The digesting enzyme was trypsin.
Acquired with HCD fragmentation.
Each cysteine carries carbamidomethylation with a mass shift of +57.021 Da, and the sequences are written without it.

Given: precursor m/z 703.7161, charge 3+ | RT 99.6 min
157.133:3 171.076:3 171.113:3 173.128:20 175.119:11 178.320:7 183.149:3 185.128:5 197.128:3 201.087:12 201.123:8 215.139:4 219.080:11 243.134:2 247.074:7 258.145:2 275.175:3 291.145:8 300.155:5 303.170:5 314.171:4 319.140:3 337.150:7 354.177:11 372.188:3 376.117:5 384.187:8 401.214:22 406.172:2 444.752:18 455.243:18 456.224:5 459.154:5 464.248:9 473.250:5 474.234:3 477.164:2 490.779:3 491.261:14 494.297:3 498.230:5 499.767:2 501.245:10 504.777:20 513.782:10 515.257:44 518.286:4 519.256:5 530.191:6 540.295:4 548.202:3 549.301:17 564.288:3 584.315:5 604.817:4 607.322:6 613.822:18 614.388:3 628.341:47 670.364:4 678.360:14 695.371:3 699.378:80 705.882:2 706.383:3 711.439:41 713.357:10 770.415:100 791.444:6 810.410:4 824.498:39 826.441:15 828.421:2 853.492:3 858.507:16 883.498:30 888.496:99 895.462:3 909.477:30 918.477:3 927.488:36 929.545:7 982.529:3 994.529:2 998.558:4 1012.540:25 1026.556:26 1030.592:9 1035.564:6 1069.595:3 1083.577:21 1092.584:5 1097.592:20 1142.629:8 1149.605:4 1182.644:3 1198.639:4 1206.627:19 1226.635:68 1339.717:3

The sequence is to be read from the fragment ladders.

For the precursor at m/z 703.7161 in charge state 3+, the neutral mass is 2108.126 Da.

y fragments, read from the C-terminus, starting with one water and one proton (19.018):
y1 175.119: +156.101 = R
y3 401.214: +226.095 = a gap, perhaps E + P
y4 515.257: +114.043 = N
y5 628.341: +113.084 = L/I
y6 699.378: +71.037 = A
y7 770.415: +71.037 = A
y8 883.498: +113.083 = L/I
y9 1012.540: +129.042 = E
y10 1083.577: +71.037 = A
y11 1182.644: +99.067 = V
The last y ion falls 926.49 short of MH+, which corresponds to an open gap

b series, N-terminal residue first, counted from a proton (1.007):
b(n) 584.315: +583.308 = an open gap
b(n) 713.357: +129.042 = E
b(n) 826.441: +113.084 = L/I
b(n) 927.488: +101.047 = T
b(n) 1026.556: +99.068 = V
b(n) 1097.592: +71.036 = A
b(n) 1226.635: +129.043 = E
b(n) 1339.717: +113.082 = L/I

These singly charged ions give only part of the sequence: [583.308 Da]ELTVAELAALN[226.095 Da]R. L = Leu or Ile.

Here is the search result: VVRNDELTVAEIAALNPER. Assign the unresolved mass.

Gap 583.308 -> VVRND (583.308)
Gap 226.095 -> PE (226.095)
The whole peptide comes to 2108.123 Da, against 2108.126 measured.

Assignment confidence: 0.99
Fragment matches:
175.119	y1
401.214	y3
515.257	y4
628.341	y5
699.378	y6
770.415	y7
883.498	y8
1012.540	y9
1083.577	y10
1182.644	y11
584.315	b5
713.357	b6
826.441	b7
927.488	b8
464.248	b8^2+
1026.556	b9
513.782	b9^2+
1097.592	b10
549.301	b10^2+
1226.635	b11
613.822	b11^2+
1339.717	b12
670.364	b12^2+
705.882	b13^2+
384.187	y3-17
498.230	y4-17
994.529	y9-18
909.477	b8-18
455.243	b8-18^2+
504.777	b9-18^2+
540.295	b10-18^2+
604.817	b11-18^2+
998.558	a9
1069.595	a10
1198.639	a11
157.133	int IA-28
171.113	int VA
185.128	int IA
197.128	int LT-18
201.087	int AE
215.139	int LT
243.134	int EL
300.155	int VAE
314.171	int AEI
706.383	b13^2+ iso1
Another precursor seems to contribute: SLGGGFPIAAM[Oxidation]LTR, 2+, precursor 703.88. Ions: b2 201.123, b3 258.145, b5 372.188, b6 519.256, y5 607.322, y6 678.360, y7 791.444, y8 888.496, y9 1035.564, y10 1092.584, y11 1149.605, y12 1206.627